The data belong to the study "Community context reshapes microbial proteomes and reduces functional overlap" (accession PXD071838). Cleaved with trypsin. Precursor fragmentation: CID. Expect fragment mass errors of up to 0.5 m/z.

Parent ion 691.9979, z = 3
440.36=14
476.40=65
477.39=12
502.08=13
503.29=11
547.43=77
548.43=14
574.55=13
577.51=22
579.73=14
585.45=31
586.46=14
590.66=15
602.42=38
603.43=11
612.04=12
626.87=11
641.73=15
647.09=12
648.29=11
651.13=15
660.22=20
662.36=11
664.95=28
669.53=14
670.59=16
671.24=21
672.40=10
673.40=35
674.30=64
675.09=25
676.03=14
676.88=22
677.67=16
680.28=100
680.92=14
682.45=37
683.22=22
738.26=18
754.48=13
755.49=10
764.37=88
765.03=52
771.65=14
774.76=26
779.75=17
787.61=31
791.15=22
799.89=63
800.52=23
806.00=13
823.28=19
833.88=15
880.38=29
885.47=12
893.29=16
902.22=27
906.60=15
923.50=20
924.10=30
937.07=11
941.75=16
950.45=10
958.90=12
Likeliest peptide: ASITGM(+15.99)GSYESAENLASTIR [probable, 90%]
Mods: oxidation on M6; Molecular formula: C85H140N24O34S; Error: +1.6 ppm; Matched intensity: 29%; Backbone bonds with an ion: 6 of 19; Protein: Multifunctional fusion protein (secD, A0A1M6EX27); Taxon: Butyrivibrio fibrisolvens; Measured neutral mass: 2072.972 Da; Order not shown by the fragments: A1-S2, T4-G5, M6-E13, N14-L15, S17-R20
Fragment ions: 476.40 is y4 | 477.39 is y4 isotope | 547.43 is y5 | 548.43 is y5 isotope | 577.51 is b6 or b12-18^2+ | 651.13 is b13^2+ | 764.37 is b15^2+ | 774.76 is y7 | 799.89 is b16^2+ | 823.28 is y15^2+ | 902.22 is y17^2+ | 958.90 is y18^2+